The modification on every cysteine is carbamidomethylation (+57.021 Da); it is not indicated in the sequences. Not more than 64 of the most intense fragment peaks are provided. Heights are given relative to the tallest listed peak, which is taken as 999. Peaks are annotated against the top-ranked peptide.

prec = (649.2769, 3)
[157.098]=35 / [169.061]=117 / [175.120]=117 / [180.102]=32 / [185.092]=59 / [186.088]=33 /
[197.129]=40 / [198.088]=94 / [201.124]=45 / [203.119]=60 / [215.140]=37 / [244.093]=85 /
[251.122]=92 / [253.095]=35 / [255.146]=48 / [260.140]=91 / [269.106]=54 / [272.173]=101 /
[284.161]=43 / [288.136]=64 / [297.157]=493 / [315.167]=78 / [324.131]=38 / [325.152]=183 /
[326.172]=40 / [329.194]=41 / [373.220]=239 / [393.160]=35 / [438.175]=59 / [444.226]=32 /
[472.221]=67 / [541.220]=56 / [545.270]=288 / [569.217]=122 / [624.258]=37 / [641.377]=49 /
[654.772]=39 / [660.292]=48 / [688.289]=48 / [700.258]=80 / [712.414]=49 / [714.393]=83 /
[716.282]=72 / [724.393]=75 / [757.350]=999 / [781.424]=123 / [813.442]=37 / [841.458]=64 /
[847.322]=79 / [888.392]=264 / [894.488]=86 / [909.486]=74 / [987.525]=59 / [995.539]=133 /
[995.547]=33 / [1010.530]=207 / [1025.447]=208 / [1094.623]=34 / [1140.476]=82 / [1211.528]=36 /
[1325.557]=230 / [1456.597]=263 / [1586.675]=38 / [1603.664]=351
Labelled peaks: 757.350 y7; 1603.664 y14; 545.270 y5; 888.392 y8; 1456.597 y13; 373.220 y3; 1325.557 y12; 1025.447 y9; 325.152 b4-H2O; 169.061 b2-H2O; 175.120 y1; 272.173 y2; 244.093 b3; 1140.476 y10; 472.221 b5-H2O; 438.175 internal NADH; 269.106 internal HM; 255.146 y2-NH3; 660.292 y6; 654.772 y12-NH3^2; 324.131 internal ADH; 157.098 internal GV; 253.095 internal DH; 393.160 internal FMN; 186.088 internal NA
Suggested sequence: EGGVFMNADHMPDGDTPR, probability 0.99
Theoretical neutral mass: 1944.8094 Da
Precursor mass error: -0.3 ppm
Source protein: C-methyltransferase CouO (couO2, A0ABY3YZ07)
Residues: 146-163
Neutral mass: 1944.809 Da

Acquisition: The biological material was derived from Streptomyces rimosus subsp. rimosus. Recorded for this sample: material: cells. Digestion: trypsin. Which instrument? Q Exactive HF. Fragment peaks have been charge-reduced to 1+ wherever their charge could be determined.